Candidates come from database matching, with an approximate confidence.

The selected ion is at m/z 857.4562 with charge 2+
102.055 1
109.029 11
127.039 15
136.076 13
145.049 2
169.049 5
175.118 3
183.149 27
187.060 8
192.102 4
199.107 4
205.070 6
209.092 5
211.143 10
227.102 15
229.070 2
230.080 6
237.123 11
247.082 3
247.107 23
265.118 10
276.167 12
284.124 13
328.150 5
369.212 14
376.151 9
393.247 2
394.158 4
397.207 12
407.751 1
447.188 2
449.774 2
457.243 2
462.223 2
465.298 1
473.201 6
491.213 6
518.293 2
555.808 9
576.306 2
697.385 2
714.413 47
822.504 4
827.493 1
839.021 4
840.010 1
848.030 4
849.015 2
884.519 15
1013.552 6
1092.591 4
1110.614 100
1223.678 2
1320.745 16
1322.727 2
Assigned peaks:
  175.12 y(1)+
  276.17 y(2)+
  518.29 y(4)+
  714.41 y(6)+
  827.49 y(7)+
  884.52 y(8)+
  1013.55 y(9)+
  1110.61 y(10)+
  555.81 y(10)++
  1223.68 y(11)+
  1320.75 y(12)+
  265.12 b(2)+
  394.16 b(3)+
  491.21 b(4)+
  697.39 y(6)-NH3+
  1092.59 y(10)-H2O+
  247.11 b(2)-H2O+
  376.15 b(3)-H2O+
  473.20 b(4)-H2O+
  237.12 a(2)+
  183.15 PI-CO internal
  199.11 EP-CO internal
  209.09 EP-H2O internal
  211.14 PI internal
  227.10 EP internal
  284.12 PEG internal
  328.15 TEP internal
  397.21 IPEG internal
  102.06 Imm-E
  136.08 Imm-Y
Putative peptide: YTEPIPEGIPVLETR
Confidence in the match: 99%
Alternative assignments: -
Calculated monoisotopic mass: 1712.8985 Da | Error: -0.4 ppm | Backbone bonds with an ion: 11 of 14 | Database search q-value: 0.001 | Source protein: Uncharacterized protein (AFUA_3G14665, Q4WYY2) | Residues: 24-38 | Measured neutral mass: 1712.898 Da

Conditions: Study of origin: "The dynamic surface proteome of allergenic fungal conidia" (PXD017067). The proteins underwent trypsin digestion. Acquisition instrument: Q Exactive.